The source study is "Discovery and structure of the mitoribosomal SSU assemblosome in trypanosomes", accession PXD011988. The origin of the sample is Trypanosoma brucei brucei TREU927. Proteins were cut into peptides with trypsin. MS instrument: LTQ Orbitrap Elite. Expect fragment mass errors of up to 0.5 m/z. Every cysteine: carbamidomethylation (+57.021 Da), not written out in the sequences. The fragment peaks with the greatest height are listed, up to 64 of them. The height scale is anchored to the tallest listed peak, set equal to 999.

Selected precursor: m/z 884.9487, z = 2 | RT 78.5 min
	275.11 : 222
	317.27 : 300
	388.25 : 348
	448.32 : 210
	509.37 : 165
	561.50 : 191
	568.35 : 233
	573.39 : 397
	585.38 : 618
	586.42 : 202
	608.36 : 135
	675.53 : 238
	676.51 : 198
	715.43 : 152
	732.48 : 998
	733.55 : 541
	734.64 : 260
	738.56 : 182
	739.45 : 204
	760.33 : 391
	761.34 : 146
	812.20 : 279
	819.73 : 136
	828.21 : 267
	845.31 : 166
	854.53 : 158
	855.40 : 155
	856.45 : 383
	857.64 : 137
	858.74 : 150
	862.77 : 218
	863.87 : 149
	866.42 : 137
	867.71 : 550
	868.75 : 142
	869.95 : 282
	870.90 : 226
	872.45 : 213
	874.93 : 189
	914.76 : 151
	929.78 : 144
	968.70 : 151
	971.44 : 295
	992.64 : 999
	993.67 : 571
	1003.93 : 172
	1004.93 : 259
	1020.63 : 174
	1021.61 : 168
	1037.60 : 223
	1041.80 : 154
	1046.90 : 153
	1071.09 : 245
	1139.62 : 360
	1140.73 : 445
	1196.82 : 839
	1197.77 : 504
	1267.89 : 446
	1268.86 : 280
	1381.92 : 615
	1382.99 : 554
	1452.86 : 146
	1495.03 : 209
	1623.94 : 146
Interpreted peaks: 317.27 y3 +GLK; 448.32 y4 +M; 561.50 y5 +L; 675.53 y6 +N; 732.48 y7 +G; 992.64 y9 +LF; 1139.62 y10 +F; 1196.82 y11 +G; 1267.89 y12 +A; 1381.92 y13 +N; 1495.03 y14 +I; 828.21 y15++ +C; 275.11 b2 +NC; 388.25 b3 +I; 573.39 b5 +NA; 1037.60 b9; 1452.86 b13; 715.43 y7-NH3; 760.33 b7-NH3; 872.45 b8-H2O; 1020.63 b9-NH3; 733.55 y7 M+1; 761.34 b7-NH3 M+1; 993.67 y9 M+1; 1197.77 y11 M+1; 1268.86 y12 M+1; 1382.99 y13 M+1
Plausible peptides:
1. NCINAGFLFGNLMGLK (very high, 99%)
PTMs: only the fixed ones
Molecular formula: C79H125N21O21S2
Monoisotopic mass: 1767.8800 Da
Precursor mass error: +1.6 ppm
Backbone bonds with an ion: 12 of 15
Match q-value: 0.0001
Organism: Trypanosoma brucei
Neutral mass: 1767.883 Da
Order taken from the database: L8-F9, G14-K16